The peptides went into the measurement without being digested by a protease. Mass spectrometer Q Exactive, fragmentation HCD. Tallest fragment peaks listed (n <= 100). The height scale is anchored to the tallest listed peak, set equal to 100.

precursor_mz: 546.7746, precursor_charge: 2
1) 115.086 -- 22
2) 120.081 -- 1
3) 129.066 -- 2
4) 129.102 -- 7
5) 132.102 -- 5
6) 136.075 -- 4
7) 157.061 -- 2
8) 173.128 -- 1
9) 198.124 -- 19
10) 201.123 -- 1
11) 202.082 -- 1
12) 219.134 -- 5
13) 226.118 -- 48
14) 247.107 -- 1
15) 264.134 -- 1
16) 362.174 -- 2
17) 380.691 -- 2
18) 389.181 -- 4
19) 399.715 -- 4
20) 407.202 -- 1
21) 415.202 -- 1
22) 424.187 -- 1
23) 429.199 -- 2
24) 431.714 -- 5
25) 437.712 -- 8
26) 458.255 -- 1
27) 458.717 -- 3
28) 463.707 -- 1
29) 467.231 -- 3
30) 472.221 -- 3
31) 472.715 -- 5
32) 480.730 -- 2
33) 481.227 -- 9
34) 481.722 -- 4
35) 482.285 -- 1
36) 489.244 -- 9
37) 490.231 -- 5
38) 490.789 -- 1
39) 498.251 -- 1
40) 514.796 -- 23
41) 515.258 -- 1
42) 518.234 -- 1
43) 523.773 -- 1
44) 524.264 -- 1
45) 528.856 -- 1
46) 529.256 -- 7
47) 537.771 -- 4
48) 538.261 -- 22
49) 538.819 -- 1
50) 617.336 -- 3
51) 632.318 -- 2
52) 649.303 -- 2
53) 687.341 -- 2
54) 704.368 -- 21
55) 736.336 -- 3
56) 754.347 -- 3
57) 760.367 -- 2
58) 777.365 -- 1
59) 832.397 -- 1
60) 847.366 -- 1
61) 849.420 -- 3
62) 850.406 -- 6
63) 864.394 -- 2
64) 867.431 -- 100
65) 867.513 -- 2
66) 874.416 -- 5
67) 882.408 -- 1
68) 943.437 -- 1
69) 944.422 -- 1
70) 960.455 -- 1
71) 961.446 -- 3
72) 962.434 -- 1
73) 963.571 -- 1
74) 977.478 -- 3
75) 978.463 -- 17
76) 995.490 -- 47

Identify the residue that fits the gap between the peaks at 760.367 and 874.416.
A difference of 114.049 is observed; it matches asparagine (N), residue mass 114.043.

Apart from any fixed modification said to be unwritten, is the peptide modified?
No modification to report.

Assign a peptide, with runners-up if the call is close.
- PQYSRQNSL (0.99)

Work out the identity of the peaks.
y(1) 132.10
y(2) 219.13
y(5) 617.34
y(6) 704.37
y(7) 867.43
y(8) 995.49
y(8)(2+) 498.25
b(2) 226.12
b(3) 389.18
b(5) 632.32
b(6) 760.37
b(6)(2+) 380.69
b(7) 874.42
b(7)(2+) 437.71
b(8) 961.45
b(8)(2+) 481.23
y(2)-H2O 201.12
y(6)-NH3 687.34
y(7)-H2O 849.42
y(7)-NH3 850.41
y(8)-H2O 977.48
y(8)-NH3 978.46
y(8)-H2O(2+) 489.24
b(7)-NH3(2+) 429.20
b(8)-H2O 943.44
b(8)-NH3 944.42
b(8)-H2O(2+) 472.22
b(8)-NH3(2+) 472.72
a(2) 198.12
precursor-H2O(2+) 537.77
precursor-NH3(2+) 538.26
int NS 202.08
int YSR 407.20
Y immonium 136.08

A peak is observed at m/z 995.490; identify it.
Peak m/z 995.490 -> y(8): the last 8 residues (QYSRQNSL), charge 1+.